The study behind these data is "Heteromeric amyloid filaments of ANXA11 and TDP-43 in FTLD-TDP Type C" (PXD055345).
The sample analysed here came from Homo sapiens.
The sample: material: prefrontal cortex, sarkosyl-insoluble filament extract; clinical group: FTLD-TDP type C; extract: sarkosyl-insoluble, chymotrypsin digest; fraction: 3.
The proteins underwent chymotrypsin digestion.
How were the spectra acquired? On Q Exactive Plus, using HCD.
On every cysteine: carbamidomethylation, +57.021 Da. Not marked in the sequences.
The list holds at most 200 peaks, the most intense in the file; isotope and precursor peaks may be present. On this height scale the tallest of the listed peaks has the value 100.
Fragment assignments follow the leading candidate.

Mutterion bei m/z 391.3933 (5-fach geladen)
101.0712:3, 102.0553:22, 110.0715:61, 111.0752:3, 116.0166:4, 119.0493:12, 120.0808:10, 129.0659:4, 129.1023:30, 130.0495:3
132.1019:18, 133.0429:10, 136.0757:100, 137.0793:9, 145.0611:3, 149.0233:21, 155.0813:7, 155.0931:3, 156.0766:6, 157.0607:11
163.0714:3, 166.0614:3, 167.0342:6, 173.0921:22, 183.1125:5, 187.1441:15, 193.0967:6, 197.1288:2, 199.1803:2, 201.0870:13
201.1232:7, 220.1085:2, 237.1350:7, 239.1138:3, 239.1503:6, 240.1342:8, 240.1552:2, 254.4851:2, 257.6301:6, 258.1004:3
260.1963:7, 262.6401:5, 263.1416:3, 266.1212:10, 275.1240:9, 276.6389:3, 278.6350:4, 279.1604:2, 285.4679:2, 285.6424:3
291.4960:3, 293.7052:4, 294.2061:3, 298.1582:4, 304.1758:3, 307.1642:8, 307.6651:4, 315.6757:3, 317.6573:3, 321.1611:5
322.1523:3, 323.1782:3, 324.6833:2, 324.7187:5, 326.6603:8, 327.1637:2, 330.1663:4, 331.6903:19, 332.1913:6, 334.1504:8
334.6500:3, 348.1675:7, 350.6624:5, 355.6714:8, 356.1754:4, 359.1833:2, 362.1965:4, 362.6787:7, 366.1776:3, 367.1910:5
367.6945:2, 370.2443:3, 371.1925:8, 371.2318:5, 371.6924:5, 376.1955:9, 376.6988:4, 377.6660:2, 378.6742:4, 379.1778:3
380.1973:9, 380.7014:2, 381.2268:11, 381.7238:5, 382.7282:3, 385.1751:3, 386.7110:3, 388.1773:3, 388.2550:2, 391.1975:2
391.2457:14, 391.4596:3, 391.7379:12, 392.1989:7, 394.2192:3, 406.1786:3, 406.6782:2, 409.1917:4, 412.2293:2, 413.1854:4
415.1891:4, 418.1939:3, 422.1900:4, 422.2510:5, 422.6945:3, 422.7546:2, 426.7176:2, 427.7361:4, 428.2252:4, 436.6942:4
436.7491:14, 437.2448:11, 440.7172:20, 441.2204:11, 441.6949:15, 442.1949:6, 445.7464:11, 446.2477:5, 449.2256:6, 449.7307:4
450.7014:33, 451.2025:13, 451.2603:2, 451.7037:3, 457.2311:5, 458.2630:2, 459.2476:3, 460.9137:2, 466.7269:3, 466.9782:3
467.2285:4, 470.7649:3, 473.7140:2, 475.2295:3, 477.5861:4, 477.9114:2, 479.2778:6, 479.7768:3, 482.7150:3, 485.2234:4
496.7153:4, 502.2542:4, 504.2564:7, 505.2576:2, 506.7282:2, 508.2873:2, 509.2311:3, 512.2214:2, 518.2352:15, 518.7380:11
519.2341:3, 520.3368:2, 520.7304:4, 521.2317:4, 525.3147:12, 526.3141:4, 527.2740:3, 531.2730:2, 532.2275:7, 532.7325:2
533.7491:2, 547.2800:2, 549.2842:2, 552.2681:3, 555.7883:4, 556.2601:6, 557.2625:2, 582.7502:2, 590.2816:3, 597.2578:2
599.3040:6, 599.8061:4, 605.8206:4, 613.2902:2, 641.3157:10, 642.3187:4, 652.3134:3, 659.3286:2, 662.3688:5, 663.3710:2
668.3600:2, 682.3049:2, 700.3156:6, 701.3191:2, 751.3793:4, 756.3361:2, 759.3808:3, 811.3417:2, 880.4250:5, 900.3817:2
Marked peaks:
ion	m/z
y1 +L	132.1019
y2 +K	260.1963
y3 +Q	388.2550
y4 +H	525.3147
y5 +H	662.3688
y5²⁺	331.6903
y6²⁺ +V	381.2268
y6³⁺	254.4851
y7²⁺ +E	445.7464
y8²⁺ +Y	527.2740
y9²⁺ +G	555.7883
y10²⁺ +S	599.3040
b2 +AE	201.0870
b4 +FR	504.2564
b5 +H	641.3157
b5²⁺	321.1611
b6 +D	756.3361
b6²⁺	378.6742
b7²⁺ +S	422.1900
b8²⁺ +G	450.7014
b9²⁺ +Y	532.2275
y3-H2O	370.2443
y3-NH3	371.2318
y4-NH3	508.2873
y5-NH3²⁺	323.1782
y9-NH3²⁺	547.2800
b7-H2O²⁺	413.1854
b8-H2O²⁺	441.6949
a2	173.0921
int. SG	145.0611
int. VH	237.1350
int. HH	275.1240
int. FR	304.1758
int. EVH-H2O	348.1675
int. EVH	366.1776
int. HQK	394.2192
int. RHD	409.1917
int. VHHQ	502.2542
int. FRHD	556.2601
immonium Q	101.0712
immonium E	102.0553
immonium H	110.0715
immonium F	120.0808
immonium Y	136.0757
immonium H iso1	111.0752
immonium Y iso1	137.0793
y5²⁺ iso1	332.1913
b6²⁺ iso1	379.1778
b7²⁺ iso1	422.6945
b8-H2O²⁺ iso1	442.1949
y7²⁺ iso1	446.2477
b8²⁺ iso1	451.2025
b8²⁺ iso2	451.7037
b4 iso1	505.2576
y4 iso1	526.3141
b9²⁺ iso1	532.7325
int. FRHD iso1	557.2625
y10²⁺ iso1	599.8061
b5 iso1	642.3187
y5 iso1	663.3710
Shortlist:
* AEFRHDSGYEVHHQKL	0.99
Modifications: none | Theoretical neutral mass: 1951.9289 Da | Intensity explained: 45% | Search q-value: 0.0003 | Protein: Amyloid-beta precursor protein (APP, P05067) | Protein's organism: Homo sapiens | Residues the ladder does not order: A1-E2, F3-R4